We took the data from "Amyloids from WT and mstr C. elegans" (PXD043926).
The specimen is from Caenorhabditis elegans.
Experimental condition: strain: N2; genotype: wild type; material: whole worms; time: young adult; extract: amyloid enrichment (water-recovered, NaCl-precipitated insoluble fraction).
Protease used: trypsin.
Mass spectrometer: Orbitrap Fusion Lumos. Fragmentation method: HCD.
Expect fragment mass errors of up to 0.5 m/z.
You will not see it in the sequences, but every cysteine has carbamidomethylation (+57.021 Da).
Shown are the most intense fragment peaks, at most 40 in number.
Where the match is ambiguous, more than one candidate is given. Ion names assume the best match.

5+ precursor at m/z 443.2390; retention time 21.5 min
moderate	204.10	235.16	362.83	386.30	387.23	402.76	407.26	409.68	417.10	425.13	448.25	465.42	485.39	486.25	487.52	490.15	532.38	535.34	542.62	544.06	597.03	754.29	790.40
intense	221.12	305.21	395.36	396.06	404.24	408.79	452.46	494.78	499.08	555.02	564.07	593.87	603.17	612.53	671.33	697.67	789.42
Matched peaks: 204.10 = y2, 305.21 = y3, 404.24 = y4, 532.38 = y5, 789.42 = y7, 395.36 = y7²⁺, 564.07 = y10²⁺, 697.67 = y13²⁺, 465.42 = y13³⁺, 754.29 = y14²⁺, 221.12 = b2, 407.26 = b3, 544.06 = b10²⁺, 386.30 = y4-H2O or y7-H2O²⁺, 408.79 = y11³⁺ or b11³⁺, 612.53 = y11²⁺ or b11²⁺, 790.40 = y7 iso1
ID: GYWGNKIGLPHTVPCKVTGK
ID confidence: 99%
Elemental formula: C101H158N28O26S | Calculated monoisotopic mass: 2211.1623 Da | Precursor mass error: -1.7 ppm | Explained intensity: 49% | Bond coverage: 10 of 19 | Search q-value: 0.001 | Source protein: Small ribosomal subunit protein uS5 (rps-2, P51403) | Protein positions: 164-183 | Measured neutral mass: 2211.159 Da | Order not fixed by the main ion series: G1-Y2, G4-K6, G8-P10, H11-V13, P14-C15, G19-K20